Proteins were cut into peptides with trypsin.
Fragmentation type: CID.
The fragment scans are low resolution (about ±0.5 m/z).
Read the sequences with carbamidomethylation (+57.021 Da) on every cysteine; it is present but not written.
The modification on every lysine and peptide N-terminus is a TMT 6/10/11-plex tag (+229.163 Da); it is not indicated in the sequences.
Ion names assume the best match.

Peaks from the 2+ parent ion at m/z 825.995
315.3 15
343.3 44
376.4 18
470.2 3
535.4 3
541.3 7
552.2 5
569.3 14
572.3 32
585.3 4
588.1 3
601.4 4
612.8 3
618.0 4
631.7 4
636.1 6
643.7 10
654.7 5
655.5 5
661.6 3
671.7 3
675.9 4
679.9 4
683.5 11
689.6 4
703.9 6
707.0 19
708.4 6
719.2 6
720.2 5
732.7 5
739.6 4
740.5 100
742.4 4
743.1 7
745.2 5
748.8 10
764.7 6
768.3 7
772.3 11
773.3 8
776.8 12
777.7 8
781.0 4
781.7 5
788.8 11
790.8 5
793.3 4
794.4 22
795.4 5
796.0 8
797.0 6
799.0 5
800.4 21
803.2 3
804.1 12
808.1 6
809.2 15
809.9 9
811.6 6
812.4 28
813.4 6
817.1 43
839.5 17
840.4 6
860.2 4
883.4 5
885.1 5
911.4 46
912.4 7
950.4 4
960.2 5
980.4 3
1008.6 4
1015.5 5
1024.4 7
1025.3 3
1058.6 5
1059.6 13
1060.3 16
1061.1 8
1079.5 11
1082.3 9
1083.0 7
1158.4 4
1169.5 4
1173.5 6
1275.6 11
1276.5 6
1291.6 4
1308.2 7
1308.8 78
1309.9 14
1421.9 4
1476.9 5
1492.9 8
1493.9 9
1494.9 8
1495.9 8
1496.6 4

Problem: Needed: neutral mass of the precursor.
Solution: From (m/z − 1.00728) × 2 we get 1649.975 Da.

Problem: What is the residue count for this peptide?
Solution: The peptide is 11 residues long.

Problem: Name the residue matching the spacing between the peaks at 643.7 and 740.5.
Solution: Measured gap 96.8 versus residue mass 97.1: a match to proline (P).

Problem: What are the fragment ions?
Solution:
315.3: a1
343.3: b1
376.4: y1
541.3: a3
569.3: b3
572.3: y3
643.7: y4
683.5: b4
740.5: y5
794.4: b5-H2O
812.4: b5
813.4: b5 M+1
817.1: p-H2O^2+
839.5: y6
840.4: y6 M+1
911.4: b6
912.4: b6 M+1
1008.6: b7
1079.5: b8
1275.6: b10
1276.5: b10 M+1
1291.6: y10-NH3
1308.8: y10
1309.9: y10 M+1

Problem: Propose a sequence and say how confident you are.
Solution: IPENEVPAPVK (0.99)

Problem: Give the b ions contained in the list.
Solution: b1, b3, b4, b5, b6, b7, b8 and b10.

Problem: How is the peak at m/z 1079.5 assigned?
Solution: The peak at m/z 1079.5 is b8: the first 8 residues (IPENEVPA), charge 1+.